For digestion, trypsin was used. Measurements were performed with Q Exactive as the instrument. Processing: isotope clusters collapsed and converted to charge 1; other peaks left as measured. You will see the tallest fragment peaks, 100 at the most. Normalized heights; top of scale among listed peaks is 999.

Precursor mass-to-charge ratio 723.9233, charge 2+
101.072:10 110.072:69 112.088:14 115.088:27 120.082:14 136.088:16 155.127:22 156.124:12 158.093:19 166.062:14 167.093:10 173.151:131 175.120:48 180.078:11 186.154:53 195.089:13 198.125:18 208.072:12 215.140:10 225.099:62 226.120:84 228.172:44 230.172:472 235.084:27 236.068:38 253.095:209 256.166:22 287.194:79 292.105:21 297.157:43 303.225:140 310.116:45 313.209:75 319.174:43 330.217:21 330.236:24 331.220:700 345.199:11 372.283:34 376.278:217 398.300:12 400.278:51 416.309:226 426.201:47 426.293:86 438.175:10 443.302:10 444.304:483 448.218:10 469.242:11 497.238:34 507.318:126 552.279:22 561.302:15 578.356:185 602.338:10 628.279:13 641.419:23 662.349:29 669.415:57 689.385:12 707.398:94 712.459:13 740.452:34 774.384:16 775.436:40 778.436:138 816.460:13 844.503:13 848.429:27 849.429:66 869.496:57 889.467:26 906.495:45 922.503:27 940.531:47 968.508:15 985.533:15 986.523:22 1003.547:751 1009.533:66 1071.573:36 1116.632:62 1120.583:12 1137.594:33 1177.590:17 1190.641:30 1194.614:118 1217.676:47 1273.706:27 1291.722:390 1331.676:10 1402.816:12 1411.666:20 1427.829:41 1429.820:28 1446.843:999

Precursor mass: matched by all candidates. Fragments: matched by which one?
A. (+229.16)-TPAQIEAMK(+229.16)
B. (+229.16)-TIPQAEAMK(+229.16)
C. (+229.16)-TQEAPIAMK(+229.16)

Candidate B. Ion types: b and y; matched: 10 for A, 15 for B and 8 for C.

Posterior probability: 0.99
Assignments:
376.278: y1
507.318: y2
578.356: y3
707.398: y4
778.436: y5
906.495: y6
1003.547: y7
1116.632: y8
331.220: b1
444.304: b2
669.415: b4
740.452: b5
869.496: b6
940.531: b7
1071.573: b8
689.385: y4-H2O
345.199: y4-H2O^2+
889.467: y6-NH3
985.533: y7-H2O
986.523: y7-NH3
426.293: b2-H2O
303.225: a1
416.309: a2
641.419: a4
712.459: a5
1446.843: precursor
198.125: internal PQ-CO
226.120: internal PQ
297.157: internal PQA
426.201: internal PQAE
497.238: internal PQAEA
628.279: internal PQAEAM
101.072: Imm-Q
230.172: intact tag